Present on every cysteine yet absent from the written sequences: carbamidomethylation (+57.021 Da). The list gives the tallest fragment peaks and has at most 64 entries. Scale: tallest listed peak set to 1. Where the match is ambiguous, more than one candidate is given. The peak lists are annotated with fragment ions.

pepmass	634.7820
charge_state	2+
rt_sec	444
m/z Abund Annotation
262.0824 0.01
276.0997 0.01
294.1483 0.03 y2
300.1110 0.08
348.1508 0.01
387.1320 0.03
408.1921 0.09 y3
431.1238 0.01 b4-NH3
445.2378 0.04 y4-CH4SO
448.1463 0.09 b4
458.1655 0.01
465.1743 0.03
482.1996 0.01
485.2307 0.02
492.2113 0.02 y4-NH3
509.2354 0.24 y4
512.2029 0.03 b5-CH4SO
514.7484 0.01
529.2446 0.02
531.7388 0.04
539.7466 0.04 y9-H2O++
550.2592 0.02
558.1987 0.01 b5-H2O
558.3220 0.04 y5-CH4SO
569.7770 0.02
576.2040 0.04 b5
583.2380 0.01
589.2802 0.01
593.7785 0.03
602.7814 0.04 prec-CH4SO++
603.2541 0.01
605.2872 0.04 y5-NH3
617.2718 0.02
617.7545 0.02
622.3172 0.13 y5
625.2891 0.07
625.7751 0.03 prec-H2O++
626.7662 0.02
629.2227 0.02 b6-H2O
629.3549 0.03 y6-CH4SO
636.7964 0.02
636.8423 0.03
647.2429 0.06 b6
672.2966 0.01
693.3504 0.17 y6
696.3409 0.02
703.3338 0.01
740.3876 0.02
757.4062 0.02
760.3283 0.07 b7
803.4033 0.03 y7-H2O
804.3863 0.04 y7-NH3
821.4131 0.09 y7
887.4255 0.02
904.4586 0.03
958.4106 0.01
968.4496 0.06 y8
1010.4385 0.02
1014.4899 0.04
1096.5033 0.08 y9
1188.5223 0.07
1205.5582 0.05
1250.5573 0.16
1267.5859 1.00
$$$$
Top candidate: GDQM[+15.9949]QALTNM[+15.9949]K
Probability: 0.99
Other candidates: none found
Formula: C49H85N15O20S2 | Precursor mass error: -3.3 ppm | Matched intensity: 43% | Cleavages seen: 8 of 10 | Protein: Prepilin-type N-terminal cleavage/methylation domain-containing protein (Amuc_0394, B2UNC1) | Position in protein: 44-54 | Species: Akkermansia muciniphila | Neutral mass: 1267.549 Da

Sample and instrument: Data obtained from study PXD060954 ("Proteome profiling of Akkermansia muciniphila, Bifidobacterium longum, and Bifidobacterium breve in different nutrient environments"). The sample derives from Akkermansia muciniphila ATCC BAA-835. Sample conditions: strain: ATCC BAA-835; treatment: monoculture; medium: BHI base medium; material: cell pellet; time: 24 h. The digest was prepared with trypsin. Data acquired on timsTOF Pro.